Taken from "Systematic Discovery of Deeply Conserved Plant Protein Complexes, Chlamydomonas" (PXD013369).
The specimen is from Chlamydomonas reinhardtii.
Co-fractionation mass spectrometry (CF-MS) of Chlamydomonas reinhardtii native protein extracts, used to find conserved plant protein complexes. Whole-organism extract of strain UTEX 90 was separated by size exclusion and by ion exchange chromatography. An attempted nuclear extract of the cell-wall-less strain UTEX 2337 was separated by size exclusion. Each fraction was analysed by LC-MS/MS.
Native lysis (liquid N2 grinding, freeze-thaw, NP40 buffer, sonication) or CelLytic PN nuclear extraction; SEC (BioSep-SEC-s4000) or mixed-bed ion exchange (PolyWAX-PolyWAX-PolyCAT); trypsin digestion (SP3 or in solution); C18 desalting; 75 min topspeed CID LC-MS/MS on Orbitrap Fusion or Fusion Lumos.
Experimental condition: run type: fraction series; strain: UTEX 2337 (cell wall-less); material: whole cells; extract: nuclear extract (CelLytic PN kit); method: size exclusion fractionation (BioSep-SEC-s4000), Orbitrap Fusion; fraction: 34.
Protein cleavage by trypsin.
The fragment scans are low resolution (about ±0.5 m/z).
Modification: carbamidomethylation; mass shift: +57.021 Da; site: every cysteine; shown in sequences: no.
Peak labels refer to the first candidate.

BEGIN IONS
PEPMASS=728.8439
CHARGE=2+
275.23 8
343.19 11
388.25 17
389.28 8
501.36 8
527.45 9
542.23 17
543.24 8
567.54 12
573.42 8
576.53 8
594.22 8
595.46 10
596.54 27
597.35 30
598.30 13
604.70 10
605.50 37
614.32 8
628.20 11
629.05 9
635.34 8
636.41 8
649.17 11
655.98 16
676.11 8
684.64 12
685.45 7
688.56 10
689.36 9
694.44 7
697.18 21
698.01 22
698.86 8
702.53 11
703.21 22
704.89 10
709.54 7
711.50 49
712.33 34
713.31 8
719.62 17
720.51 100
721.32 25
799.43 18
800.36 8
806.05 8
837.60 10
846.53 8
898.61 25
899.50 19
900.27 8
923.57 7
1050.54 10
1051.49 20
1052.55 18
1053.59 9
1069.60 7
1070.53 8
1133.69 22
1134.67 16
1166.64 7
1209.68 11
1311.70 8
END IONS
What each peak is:
275.23 → y2
388.25 → y3
501.36 → y4
576.53 → y10++
604.70 → y11++
846.53 → y7
1050.54 → y9
1051.49 → b10-H2O
1069.60 → b10
Candidates, best first:
1. FTGTGM[Oxidation]NCALLQK: 99%
Chemical formula: C61H101N17O20S2
Precursor error: -8.1 ppm
Backbone bonds with an ion: 7 of 12
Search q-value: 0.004
Source protein: Pherophorin domain-containing protein (CHLRE_11g468800v5, A0A2K3D874)
Position in protein: 228-240
Organism: Chlamydomonas reinhardtii
Order not fixed by the main ion series: F1-T2, G5-M6, N7-A9, Q12-K13